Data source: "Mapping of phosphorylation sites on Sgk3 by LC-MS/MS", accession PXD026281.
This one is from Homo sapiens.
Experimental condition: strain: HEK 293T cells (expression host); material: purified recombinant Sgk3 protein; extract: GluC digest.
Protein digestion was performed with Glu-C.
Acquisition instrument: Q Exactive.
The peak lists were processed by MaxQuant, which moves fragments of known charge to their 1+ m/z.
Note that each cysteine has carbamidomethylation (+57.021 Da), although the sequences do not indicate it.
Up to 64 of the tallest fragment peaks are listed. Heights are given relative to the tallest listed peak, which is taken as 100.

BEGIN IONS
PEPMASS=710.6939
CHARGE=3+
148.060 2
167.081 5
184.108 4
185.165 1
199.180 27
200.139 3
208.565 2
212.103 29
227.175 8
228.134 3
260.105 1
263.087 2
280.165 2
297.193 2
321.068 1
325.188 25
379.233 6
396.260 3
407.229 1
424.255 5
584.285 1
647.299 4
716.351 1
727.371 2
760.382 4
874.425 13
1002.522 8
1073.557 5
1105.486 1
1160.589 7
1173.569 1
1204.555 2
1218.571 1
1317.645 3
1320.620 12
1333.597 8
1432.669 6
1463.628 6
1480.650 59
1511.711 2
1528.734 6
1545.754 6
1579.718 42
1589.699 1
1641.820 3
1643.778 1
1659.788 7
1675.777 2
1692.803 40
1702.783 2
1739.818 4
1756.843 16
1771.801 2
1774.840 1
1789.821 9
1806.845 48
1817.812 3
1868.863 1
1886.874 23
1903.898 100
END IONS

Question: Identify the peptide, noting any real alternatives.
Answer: ILPNLVCCSAKNLRDIDE - 0.99

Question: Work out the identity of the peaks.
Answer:
148.06	y1
263.09	y2
647.30	y5
760.38	y6
874.43	y7
1002.52	y8
1073.56	y9
1160.59	y10
1320.62	y11
1480.65	y12
1579.72	y13
1692.80	y14
1806.85	y15
1903.90	y16
227.18	b2
1463.63	y12-NH3
1675.78	y14-NH3
1789.82	y15-NH3
1886.87	y16-NH3
199.18	a2
184.11	internal PN-CO
200.14	internal AK
212.10	internal PN
228.13	internal NL
260.11	internal VC
321.07	internal CC
325.19	internal LPN
424.26	internal PNLV
584.29	internal PNLVC

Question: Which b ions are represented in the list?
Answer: b2.

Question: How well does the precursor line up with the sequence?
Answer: Compared with the calculated m/z (710.6942), the error amounts to -0.5 ppm.

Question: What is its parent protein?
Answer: T-complex protein 1 subunit theta (CCT8, P50990), residues 142 to 159.